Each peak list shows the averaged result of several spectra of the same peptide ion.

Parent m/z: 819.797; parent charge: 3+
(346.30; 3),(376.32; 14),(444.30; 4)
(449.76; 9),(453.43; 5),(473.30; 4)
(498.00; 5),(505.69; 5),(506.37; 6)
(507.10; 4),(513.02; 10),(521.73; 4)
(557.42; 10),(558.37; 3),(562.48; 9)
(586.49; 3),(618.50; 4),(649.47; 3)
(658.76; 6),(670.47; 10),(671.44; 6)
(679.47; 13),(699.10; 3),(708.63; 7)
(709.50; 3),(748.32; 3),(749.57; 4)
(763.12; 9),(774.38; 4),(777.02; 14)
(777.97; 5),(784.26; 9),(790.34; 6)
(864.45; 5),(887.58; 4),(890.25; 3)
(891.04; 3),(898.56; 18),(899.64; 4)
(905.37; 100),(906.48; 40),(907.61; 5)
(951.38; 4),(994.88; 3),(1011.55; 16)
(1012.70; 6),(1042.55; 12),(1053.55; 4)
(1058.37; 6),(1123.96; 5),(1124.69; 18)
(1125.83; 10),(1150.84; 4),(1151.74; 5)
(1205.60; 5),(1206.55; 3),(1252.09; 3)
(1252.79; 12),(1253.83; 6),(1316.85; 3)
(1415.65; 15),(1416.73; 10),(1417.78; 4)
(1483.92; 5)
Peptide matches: {"[+229.1629]-LTIINNLLQYHPESSEK[+229.1629]": 0.99}
PTMs: a TMT 6/10/11-plex tag on the N-terminus and a TMT 6/10/11-plex tag on K17 | Chemical formula: C105[13C]8H183N25[15N]2O33 | Explained intensity: 64%
Fragment matches: y1 at 376.32, y4 at 679.47, y6 at 905.37, y6^2 at 453.43, y7 at 1042.55, y7^2 at 521.73, y8 at 1205.60, b2 at 444.30, b3 at 557.42, b4 at 670.47, b6 at 898.56, b6^2 at 449.76, b7 at 1011.55, b8 at 1124.69, b9 at 1252.79, b10^2 at 708.63, b11^2 at 777.02, b13^2 at 890.25, y5-H2O at 790.34, b3 13C at 558.37, b6 13C at 899.64, y6 13C at 906.48, b7 13C at 1012.70, b8 13C at 1125.83, y8 13C at 1206.55, b9 13C at 1253.83

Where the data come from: Origin (species): Zea mays. For these spectra the fragmentation method was CID. Fragment masses are of low resolution, good to about 0.5 m/z.